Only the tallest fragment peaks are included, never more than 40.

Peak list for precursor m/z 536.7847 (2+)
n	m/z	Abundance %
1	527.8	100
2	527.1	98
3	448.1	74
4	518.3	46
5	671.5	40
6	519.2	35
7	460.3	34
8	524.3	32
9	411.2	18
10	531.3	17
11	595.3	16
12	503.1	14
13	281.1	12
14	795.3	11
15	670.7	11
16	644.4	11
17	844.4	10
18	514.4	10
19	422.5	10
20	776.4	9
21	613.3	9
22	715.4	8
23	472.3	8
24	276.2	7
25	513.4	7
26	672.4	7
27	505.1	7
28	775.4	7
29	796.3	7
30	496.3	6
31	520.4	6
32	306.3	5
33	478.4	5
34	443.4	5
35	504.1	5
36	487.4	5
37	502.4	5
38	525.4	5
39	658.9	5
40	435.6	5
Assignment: EVEALAGQQK
How sure: 0.99
Precursor error: -1.1 ppm
Intensity explained: 38%
Bond coverage: 6 of 9
Residues whose order the peaks leave open: G7-K10
Fragment matches: 460.3 is y4; 531.3 is y5 +A; 644.4 is y6 +L; 715.4 is y7 +A; 844.4 is y8 +E; 472.3 is y9++ +V; 613.3 is b6; 411.2 is b4-H2O; 524.3 is b5-H2O; 595.3 is b6-H2O; 514.4 is y5-NH3 or a5; 527.8 is prec-H2O++; 525.4 is b5-H2O M+1

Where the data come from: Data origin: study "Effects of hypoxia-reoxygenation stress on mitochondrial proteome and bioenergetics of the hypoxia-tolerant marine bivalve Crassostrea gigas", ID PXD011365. The specimen is from Magallana gigas. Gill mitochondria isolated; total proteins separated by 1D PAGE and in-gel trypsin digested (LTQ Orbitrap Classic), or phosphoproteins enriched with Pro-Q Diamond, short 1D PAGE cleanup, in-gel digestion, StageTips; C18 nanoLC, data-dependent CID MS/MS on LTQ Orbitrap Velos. The sample: material: gill mitochondria; extract: phosphoprotein-enriched mitochondrial proteins. Protease used: trypsin. Low-resolution MS/MS; allow 0.5 m/z on fragment masses.